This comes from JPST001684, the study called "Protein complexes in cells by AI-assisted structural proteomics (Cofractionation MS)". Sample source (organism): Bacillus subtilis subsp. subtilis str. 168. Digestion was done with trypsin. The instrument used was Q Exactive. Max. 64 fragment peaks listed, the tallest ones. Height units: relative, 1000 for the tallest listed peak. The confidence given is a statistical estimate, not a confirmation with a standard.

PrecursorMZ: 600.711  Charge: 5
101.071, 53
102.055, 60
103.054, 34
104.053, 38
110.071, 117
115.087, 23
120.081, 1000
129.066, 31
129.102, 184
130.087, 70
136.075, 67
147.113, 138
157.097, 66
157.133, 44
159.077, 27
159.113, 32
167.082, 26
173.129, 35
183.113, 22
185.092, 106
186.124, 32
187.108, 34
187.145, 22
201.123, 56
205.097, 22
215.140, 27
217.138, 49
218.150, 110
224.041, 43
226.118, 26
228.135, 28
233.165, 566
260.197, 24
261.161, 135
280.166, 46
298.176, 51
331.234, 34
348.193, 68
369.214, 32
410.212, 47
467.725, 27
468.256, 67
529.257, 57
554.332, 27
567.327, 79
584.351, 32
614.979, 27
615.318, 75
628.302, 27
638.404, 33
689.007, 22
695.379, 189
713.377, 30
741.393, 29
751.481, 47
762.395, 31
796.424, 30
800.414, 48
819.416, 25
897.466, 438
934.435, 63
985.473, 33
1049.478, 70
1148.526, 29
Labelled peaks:
- imm. F, 120.081
- a2, 233.165
- int. PRVDVQ, 695.379
- y1-H2O, 129.102
- y1, 147.113
- b2, 261.161
- imm. H, 110.071
- y2, 218.150
- int. PS, 185.092
- int. PRVDV, 567.327
- y1-NH3, 130.087
- y9, 1049.478
- int. DPRV, 468.256
- int. PS-CO, 157.097
- y8, 934.435
- y2-NH3, 201.123
- imm. Q, 101.071
- int. LPS, 298.176
- y7++, 410.212
- int. LPS-H2O, 280.166
- imm. M, 104.053
- y3, 331.234
- y9-CH4SO, 985.473
- int. GK, 186.124
- int. PSIA, 369.214
- y6, 762.395
- int. AG, 129.066
- y10, 1148.526
- int. VQ, 228.135
- y16+++, 614.979
- int. PSIAGK, 554.332
- y8++, 467.725
- int. PS-H2O, 167.082
- y7, 819.416
- int. GF, 205.097
Proposed peptide: FLPSIAGKLDDPRVDVQVDDGFM[+15.9949]HIAK
Estimated probability: 90%
Also possible: none found
PTMs: oxidation on M23 | Formula: C134H211N35O41S | Theoretical neutral mass: 2998.5222 Da | Explained intensity: 71% | Cleavages seen: 10 of 26 | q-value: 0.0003 | Protein match: Polyamine aminopropyltransferase (speE, P70998) | Protein positions: 119-145 | Taxon: Bacillus subtilis | Measured neutral mass: 2998.519 Da